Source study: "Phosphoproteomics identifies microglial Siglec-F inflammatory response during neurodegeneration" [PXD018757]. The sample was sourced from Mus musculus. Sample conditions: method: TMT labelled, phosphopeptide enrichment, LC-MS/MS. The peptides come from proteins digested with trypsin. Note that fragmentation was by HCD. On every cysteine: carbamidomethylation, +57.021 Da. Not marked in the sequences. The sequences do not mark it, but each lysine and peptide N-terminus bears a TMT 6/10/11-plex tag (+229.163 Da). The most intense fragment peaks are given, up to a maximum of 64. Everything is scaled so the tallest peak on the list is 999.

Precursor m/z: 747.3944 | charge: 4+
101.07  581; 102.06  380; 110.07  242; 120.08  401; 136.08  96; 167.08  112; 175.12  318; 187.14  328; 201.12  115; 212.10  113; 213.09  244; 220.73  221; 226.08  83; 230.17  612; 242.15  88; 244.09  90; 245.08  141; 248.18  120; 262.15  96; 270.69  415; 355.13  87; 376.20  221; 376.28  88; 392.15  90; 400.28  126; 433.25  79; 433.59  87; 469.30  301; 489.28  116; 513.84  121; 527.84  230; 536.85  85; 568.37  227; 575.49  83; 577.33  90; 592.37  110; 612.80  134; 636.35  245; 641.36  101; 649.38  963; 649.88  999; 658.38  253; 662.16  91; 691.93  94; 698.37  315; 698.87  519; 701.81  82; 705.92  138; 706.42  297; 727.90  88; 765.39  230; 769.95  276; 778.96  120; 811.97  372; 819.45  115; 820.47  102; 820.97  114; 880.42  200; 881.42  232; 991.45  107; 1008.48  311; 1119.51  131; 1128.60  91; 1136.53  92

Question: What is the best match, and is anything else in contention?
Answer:
1. GLS(ph)VEKQDLQTLQQDEFLNSR 99%

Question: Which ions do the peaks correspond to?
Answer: 175.12 (y1), 262.15 (y2), 376.20 (y3), 489.28 (y4), 636.35 (y5), 765.39 (y6), 880.42 (y7), 1008.48 (y8), 1136.53 (y9), 400.28 (b2), 698.37 (b8++), 991.45 (y8-NH3), 1119.51 (y9-NH3), 469.30 (b3-H3PO4), 568.37 (b4-H3PO4), 527.84 (b6-H3PO4++), 649.38 (b8-H3PO4++), 705.92 (b9-H3PO4++), 769.95 (b10-H3PO4++), 820.47 (b11-H3PO4++), 392.15 (int(DEF)), 101.07 (Q immonium), 102.06 (E immonium), 120.08 (F immonium), 230.17 (intact tag), 649.88 (b8-H3PO4++ isotope), 698.87 (b8++ isotope), 820.97 (b11-H3PO4++ isotope)

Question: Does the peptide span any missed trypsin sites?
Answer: Missed cleavages: 1; C-terminal to K6.

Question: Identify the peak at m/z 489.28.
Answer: That peak, m/z 489.28, is y4: the last 4 residues (LNSR), charge 1+.

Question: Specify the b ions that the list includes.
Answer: b2 and b8.

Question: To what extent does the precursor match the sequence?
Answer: The calculated m/z equals 747.3876; accordingly, the error equals +9.1 ppm.